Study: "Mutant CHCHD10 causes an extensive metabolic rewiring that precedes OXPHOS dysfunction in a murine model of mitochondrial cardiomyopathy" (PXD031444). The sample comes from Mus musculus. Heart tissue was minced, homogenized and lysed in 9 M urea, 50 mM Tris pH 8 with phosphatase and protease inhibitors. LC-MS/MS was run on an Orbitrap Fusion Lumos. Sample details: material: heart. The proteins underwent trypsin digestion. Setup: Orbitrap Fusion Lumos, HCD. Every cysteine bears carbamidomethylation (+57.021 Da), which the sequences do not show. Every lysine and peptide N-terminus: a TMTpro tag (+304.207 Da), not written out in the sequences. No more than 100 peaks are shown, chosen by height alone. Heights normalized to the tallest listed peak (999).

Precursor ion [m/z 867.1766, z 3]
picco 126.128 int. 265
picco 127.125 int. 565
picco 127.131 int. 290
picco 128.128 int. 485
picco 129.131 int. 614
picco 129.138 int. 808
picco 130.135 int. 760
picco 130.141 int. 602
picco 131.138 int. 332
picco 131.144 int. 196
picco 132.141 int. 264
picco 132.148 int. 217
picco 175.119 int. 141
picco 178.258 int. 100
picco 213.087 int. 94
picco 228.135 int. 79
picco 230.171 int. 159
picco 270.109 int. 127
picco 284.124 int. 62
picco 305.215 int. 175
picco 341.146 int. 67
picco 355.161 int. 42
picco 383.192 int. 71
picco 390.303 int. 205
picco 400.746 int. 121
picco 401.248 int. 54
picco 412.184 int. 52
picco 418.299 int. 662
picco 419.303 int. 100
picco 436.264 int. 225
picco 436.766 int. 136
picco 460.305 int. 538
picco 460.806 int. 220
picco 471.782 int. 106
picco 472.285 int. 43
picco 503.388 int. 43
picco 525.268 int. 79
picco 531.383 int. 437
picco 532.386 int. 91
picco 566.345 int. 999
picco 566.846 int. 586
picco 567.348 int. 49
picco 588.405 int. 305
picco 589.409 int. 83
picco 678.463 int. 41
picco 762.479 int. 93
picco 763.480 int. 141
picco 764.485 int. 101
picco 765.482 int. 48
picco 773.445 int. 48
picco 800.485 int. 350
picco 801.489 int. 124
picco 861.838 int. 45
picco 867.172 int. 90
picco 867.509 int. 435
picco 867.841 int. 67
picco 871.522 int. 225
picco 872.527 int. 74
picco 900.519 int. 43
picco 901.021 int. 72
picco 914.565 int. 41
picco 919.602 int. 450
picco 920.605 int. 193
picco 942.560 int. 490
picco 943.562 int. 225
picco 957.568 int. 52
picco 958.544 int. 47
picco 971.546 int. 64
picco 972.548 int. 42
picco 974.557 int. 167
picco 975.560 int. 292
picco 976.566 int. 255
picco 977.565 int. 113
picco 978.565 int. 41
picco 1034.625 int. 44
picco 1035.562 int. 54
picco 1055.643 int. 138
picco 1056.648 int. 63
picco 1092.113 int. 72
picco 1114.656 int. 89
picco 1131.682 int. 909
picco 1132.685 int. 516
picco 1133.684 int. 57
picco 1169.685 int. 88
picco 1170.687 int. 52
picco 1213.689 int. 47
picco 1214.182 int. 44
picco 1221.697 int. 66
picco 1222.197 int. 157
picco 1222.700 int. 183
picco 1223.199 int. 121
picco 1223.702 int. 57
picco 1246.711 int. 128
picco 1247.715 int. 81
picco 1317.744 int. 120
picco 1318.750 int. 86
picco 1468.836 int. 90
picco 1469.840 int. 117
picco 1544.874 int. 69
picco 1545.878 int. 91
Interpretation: LLGPDAAINLADPDGALAKR
Confidence: 99%
Precursor error: +3.4 ppm
Matched intensity: 80%
Order not shown by the fragments: P4-D5, G15-L17, A18-K19
Ions assigned: 566.345 -> y8^2; 1131.682 -> y8; 129.138 -> tag reporter; 130.135 -> tag reporter; 418.299 -> b1; 129.131 -> tag reporter; 130.141 -> tag reporter; 566.846 -> y8^2 isotope; 127.125 -> tag reporter; 460.305 -> y6^2; 1132.685 -> y8 isotope; 942.560 -> b7; 128.128 -> tag reporter; 919.602 -> y6; 531.383 -> b2; 800.485 -> b5; 131.138 -> tag reporter; 588.405 -> b3; 127.131 -> tag reporter; 126.128 -> tag reporter; 132.141 -> tag reporter; 943.562 -> b7 isotope; 871.522 -> b6; 460.806 -> y6^2 isotope; 132.148 -> tag reporter; 390.303 -> a1; 131.144 -> tag reporter; 920.605 -> y6 isotope; 305.215 -> cleaved tag; 175.119 -> y1; 1055.643 -> b8; 1246.711 -> y9; 270.109 -> int(GPD); 801.489 -> b5 isotope; 1317.744 -> y10; 1469.840 -> b12 isotope; 419.303 -> b1 isotope; 213.087 -> int(PD); 532.386 -> b2 isotope; 1545.878 -> y12 isotope; 1468.836 -> b12; 867.172 -> precursor^3; 1114.656 -> y8-17; 1169.685 -> b9; 1318.750 -> y10 isotope; 589.409 -> y2-18; 1247.715 -> y9 isotope; 525.268 -> int(PDGALA); 228.135 -> int(IN); 872.527 -> b6 isotope; 901.021 -> y15^2 isotope; 383.192 -> int(LGPD); 1544.874 -> y12; 341.146 -> int(GPDA); 1056.648 -> b8 isotope; 284.124 -> int(PDA); 1133.684 -> y8 2nd isotope; 1170.687 -> b9 isotope; 567.348 -> y8^2 2nd isotope; 1034.625 -> y7; 503.388 -> a2; 900.519 -> y15^2; 355.161 -> int(PDAA); 914.565 -> a7; 678.463 -> y3